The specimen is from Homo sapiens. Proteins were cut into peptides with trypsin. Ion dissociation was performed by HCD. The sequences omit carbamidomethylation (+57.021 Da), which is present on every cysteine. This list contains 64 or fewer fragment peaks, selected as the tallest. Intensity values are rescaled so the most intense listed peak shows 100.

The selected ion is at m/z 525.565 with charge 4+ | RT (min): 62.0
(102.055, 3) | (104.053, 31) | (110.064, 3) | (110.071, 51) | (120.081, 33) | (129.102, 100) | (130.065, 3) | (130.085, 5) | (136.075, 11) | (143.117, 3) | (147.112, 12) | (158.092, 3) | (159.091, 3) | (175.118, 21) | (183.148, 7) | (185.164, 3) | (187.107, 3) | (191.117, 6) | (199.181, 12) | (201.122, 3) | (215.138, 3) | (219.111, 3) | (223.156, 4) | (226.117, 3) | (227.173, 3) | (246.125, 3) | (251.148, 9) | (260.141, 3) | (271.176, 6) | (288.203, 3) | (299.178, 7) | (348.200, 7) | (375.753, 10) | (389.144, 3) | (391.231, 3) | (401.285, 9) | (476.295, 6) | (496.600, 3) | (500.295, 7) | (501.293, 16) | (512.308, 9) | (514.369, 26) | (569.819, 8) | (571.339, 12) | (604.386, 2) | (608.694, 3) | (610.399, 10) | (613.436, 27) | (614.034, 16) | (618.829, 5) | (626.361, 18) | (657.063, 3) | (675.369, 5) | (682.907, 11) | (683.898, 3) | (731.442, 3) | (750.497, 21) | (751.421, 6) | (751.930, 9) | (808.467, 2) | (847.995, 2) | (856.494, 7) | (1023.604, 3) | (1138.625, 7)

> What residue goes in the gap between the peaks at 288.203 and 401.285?
Peak-to-peak difference 113.082; matches leucine or isoleucine (L/I), residue mass 113.084.

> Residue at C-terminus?
R = arginine.

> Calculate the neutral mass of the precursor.
The calculation (m/z − 1.00728) × 4 returns 2098.231 Da.

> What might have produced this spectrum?
* MKKPLHLLDCIHVLLIR | 0.99

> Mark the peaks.
175.12 y1 +R, 288.20 y2 +I, 401.29 y3 +L, 514.37 y4 +L, 613.44 y5 +V, 750.50 y6 +H, 375.75 y6^2, 1023.60 y8 +CI, 512.31 y8^2, 1138.63 y9 +D, 569.82 y9^2, 626.36 y10^2 +L, 682.91 y11^2 +L, 751.42 y12^2 +H, 501.29 y12^3, 856.49 y14^2 +PL, 571.34 y14^3, 614.03 y15^3 +K, 260.14 b2 +MK, 130.09 b3^3 +K, 618.83 b10^2, 675.37 b11^2 +I, 158.09 y1-NH3, 271.18 y2-NH3, 848.00 y14-NH3^2, 199.18 int LL-CO, 223.16 int LH-CO, 227.17 int LL, 251.15 int LH, 348.20 int PLH, 389.14 int LDC, 476.30 int KPLH, 104.05 M immonium, 110.07 H immonium

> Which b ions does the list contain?
b2, b3, b10 and b11.

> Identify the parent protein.
Nuclear pore complex protein Nup155 (NUP155, O75694), residues 1317 to 1333.

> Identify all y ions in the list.
y1, y2, y3, y4, y5, y6, y8, y9, y10, y11, y12, y14 and y15.

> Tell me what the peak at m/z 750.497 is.
m/z 750.497 is y6: the last 6 residues (HVLLIR), charge 1+.